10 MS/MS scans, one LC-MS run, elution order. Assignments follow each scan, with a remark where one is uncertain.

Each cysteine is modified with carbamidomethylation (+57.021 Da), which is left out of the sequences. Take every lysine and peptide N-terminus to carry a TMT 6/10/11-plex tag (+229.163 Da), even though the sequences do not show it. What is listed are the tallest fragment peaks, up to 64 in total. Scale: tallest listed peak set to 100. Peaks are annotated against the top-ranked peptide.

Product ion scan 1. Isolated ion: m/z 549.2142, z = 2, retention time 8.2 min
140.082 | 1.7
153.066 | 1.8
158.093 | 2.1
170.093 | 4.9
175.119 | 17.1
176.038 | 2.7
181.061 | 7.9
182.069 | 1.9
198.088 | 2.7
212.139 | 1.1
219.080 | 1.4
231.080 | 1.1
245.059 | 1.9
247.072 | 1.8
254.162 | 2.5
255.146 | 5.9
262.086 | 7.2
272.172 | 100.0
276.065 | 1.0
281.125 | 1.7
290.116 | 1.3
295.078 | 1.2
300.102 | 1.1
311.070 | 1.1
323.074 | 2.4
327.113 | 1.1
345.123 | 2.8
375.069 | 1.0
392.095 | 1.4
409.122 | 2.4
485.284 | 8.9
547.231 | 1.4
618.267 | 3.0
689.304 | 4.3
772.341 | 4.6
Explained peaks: -
What it could be: no reliable match

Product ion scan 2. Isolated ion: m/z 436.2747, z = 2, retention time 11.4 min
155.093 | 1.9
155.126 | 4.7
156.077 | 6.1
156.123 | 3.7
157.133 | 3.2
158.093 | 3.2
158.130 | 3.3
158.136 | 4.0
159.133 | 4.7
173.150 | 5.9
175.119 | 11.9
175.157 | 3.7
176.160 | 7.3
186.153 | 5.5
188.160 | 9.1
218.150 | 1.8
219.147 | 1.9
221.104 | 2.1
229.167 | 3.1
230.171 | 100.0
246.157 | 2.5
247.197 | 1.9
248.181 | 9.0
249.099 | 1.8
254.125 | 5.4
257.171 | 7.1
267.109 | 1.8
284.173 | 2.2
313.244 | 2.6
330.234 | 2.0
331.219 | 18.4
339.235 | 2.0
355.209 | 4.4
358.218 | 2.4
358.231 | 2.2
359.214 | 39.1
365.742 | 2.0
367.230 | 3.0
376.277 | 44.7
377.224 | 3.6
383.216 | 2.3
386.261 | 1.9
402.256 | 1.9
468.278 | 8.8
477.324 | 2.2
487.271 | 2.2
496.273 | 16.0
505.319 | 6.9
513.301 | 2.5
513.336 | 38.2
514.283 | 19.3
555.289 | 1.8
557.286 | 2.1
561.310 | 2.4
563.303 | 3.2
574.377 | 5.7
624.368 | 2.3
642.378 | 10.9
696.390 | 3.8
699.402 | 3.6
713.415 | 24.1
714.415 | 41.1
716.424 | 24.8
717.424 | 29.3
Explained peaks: -
What it could be: unknown

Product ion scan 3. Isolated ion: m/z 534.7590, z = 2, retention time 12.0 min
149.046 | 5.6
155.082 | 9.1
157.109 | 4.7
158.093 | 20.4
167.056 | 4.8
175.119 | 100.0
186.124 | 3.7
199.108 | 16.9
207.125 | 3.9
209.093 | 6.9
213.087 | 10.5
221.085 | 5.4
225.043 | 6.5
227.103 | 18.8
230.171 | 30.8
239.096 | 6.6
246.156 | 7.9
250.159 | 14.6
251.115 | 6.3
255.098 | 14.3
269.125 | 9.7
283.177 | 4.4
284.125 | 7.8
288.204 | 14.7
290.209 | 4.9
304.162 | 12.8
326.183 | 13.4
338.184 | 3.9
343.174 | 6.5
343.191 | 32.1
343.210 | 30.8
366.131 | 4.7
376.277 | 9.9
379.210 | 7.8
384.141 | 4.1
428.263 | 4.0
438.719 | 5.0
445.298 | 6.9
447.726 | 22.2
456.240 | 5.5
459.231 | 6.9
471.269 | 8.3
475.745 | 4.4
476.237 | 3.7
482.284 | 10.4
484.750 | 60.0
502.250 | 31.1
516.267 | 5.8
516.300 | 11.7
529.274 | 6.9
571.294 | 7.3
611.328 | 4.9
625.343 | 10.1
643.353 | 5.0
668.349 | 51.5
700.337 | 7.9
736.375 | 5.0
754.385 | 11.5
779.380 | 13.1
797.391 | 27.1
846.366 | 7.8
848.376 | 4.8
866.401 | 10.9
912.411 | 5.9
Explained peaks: -
What it could be: no confident match

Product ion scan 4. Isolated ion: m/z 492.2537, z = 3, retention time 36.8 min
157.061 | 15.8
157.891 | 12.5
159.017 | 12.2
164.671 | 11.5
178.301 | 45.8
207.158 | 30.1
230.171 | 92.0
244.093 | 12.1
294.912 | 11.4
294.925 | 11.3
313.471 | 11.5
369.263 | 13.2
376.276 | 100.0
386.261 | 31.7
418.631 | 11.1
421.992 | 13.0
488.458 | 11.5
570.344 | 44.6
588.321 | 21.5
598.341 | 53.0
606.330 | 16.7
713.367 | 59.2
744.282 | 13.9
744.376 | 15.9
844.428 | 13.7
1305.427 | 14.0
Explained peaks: -
What it could be: unidentified

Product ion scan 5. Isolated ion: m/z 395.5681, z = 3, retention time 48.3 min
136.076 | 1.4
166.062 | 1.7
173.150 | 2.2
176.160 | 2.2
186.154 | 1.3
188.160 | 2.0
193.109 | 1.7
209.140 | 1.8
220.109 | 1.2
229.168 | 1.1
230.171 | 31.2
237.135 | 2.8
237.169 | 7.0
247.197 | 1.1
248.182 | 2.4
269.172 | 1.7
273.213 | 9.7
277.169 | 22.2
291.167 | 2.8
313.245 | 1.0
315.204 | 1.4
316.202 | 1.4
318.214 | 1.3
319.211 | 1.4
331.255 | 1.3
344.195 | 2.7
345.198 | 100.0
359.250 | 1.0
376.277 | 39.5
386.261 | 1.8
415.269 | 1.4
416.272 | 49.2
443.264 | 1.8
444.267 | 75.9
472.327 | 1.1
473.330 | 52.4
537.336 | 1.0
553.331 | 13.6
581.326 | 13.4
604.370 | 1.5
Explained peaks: -
What it could be: unknown

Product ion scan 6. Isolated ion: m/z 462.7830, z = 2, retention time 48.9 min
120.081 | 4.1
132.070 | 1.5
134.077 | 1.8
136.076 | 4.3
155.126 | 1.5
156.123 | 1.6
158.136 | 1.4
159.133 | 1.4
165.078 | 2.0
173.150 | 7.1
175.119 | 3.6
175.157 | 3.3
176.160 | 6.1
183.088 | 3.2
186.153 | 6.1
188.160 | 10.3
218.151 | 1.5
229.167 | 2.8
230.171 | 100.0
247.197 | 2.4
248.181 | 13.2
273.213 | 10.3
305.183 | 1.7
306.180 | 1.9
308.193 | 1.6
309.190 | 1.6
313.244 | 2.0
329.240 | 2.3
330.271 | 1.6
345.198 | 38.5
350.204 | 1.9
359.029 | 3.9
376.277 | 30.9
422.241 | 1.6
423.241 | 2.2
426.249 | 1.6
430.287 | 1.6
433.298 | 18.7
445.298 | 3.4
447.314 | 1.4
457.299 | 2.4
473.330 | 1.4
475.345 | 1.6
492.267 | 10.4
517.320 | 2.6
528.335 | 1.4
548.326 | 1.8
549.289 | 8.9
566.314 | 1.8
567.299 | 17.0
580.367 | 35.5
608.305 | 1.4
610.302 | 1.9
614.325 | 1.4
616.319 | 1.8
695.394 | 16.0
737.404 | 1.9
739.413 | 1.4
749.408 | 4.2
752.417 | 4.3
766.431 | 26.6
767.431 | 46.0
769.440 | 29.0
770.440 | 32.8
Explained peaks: -
What it could be: none found

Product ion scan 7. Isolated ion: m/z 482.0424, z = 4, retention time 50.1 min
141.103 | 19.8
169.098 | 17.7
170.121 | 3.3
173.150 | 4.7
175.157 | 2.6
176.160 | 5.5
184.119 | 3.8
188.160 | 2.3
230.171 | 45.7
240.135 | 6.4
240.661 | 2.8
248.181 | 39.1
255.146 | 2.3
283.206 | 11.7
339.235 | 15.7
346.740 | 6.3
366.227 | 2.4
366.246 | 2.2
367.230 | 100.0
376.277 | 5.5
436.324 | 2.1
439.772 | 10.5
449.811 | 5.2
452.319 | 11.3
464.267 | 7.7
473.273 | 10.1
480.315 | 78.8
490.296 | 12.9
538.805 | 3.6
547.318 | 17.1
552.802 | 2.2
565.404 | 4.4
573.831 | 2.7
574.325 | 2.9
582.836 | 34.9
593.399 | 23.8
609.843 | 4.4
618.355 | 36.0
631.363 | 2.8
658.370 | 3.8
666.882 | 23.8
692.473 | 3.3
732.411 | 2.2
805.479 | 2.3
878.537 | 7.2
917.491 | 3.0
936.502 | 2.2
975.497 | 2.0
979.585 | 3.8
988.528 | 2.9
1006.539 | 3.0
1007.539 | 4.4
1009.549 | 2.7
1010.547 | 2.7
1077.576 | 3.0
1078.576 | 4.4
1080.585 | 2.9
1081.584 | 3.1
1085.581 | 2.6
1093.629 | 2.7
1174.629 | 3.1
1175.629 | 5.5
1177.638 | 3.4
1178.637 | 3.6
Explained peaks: -
What it could be: unknown

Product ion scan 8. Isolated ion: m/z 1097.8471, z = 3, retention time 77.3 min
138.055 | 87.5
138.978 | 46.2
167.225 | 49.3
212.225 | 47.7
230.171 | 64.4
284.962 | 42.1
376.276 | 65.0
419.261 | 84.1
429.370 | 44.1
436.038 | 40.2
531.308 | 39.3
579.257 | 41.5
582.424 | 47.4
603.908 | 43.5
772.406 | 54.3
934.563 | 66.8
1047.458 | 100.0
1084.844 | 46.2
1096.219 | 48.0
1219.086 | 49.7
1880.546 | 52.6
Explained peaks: -
What it could be: none found

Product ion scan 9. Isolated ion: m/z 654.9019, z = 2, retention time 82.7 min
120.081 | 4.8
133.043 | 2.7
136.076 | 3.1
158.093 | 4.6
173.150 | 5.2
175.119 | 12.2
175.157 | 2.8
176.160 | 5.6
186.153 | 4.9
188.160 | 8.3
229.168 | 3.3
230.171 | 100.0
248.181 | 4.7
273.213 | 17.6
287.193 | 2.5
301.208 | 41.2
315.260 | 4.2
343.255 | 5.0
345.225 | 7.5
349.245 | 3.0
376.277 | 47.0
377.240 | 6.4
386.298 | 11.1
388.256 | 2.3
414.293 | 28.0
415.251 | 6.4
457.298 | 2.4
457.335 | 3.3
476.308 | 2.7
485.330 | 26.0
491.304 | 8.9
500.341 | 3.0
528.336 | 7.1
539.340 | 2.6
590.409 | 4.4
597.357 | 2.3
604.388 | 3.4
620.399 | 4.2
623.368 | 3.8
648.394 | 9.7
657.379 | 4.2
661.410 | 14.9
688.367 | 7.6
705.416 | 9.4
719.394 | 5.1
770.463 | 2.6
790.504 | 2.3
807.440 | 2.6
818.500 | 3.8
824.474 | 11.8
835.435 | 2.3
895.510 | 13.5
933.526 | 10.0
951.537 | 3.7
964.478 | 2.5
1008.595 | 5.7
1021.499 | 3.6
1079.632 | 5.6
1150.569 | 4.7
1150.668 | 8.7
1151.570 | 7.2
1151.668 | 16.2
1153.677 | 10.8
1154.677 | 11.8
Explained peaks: cleaved tag = 230.17 | y1 = 376.28 | b6 = 933.53 | b3 = 528.34 | b1 = 343.26 | a1 = 315.26 | b4 = 657.38 | Y immonium = 136.08 | a3 = 500.34 | b5 = 770.46 | y2 = 539.34 | b2 = 457.30
What it could be:
- LNAELYK, probability 0.75
Likely co-fragmented peptide: GQLCFEGLR (2+, m/z 654.85): y1 = 175.12 | y3 = 345.23 | b2 = 415.25 | b4 = 688.37 | b5 = 835.44 | b6 = 964.48 | b7 = 1021.50

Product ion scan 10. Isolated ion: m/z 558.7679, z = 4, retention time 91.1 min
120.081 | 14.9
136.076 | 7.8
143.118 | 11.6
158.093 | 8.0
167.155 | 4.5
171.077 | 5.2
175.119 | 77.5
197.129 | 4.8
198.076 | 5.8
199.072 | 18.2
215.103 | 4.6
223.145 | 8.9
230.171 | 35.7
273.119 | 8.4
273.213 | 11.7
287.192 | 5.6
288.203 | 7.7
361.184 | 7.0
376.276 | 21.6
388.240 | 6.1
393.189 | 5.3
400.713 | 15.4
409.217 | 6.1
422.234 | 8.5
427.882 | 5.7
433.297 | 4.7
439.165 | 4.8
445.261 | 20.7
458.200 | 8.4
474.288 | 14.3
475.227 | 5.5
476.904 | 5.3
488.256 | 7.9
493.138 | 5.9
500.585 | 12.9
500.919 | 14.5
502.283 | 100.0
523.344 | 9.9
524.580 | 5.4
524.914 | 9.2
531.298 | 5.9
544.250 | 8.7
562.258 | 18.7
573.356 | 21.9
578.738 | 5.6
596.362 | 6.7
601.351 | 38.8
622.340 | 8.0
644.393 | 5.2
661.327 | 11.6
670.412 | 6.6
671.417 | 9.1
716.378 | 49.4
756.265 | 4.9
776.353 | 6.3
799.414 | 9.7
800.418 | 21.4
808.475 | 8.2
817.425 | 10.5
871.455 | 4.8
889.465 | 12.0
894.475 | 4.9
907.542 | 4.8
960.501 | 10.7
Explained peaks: -
What it could be: unassigned

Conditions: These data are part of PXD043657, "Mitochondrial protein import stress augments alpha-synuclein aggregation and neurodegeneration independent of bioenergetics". Material from Mus musculus was analysed. Conditions of this sample: material: spinal cord, Triton X-100 insoluble fraction; extract: 0.5% Triton X-100 insoluble fraction. The proteins were cleaved with trypsin. These spectra were measured on Orbitrap Fusion Lumos.